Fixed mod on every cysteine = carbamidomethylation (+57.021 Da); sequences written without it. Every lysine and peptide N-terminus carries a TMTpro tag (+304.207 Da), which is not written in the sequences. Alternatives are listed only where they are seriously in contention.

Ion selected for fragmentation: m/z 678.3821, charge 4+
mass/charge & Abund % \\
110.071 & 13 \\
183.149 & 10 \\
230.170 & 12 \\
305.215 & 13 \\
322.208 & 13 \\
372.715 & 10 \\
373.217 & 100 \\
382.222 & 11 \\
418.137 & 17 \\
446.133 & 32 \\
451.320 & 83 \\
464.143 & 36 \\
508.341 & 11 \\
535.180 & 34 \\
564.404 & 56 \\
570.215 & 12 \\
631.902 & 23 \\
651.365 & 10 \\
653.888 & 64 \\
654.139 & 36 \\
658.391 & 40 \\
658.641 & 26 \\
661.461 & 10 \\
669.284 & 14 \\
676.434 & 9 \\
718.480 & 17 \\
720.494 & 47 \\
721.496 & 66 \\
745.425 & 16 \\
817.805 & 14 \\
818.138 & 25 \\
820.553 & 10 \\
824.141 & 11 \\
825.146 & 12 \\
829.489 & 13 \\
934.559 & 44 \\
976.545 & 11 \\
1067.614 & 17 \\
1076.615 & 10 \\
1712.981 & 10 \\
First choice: RSQS[Phospho]PINCIRPSVLGPLK (0.80) / RS[Phospho]QSPINCIRPSVLGPLK (0.05)
From protein: PPP2R1A-PPP2R2A-interacting phosphatase regulator 1 (PABIR1, Q96E09); Residues: 186-203; Organism: Homo sapiens; Neutral mass: 2709.499 Da
Matched peaks (best match):
305.215	intact tag
373.217	b4-H3PO4 2+
451.320	y1
564.404	y2
653.888	p-H3PO4 4+
654.139	p-H3PO4 4+ isotope
658.391	b3-H2O
661.461	y3
718.480	y4
745.425	b4-H3PO4
829.489	y12 2+
934.559	y14 2+
976.545	b15-H3PO4 2+
1076.615	y17-H3PO4 2+

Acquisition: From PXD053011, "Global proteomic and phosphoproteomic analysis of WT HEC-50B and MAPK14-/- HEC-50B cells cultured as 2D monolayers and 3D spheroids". The sample analysed here came from Homo sapiens. Proteins were cut into peptides with trypsin. Instrument used: Orbitrap Exploris 480. Fragmentation used: HCD.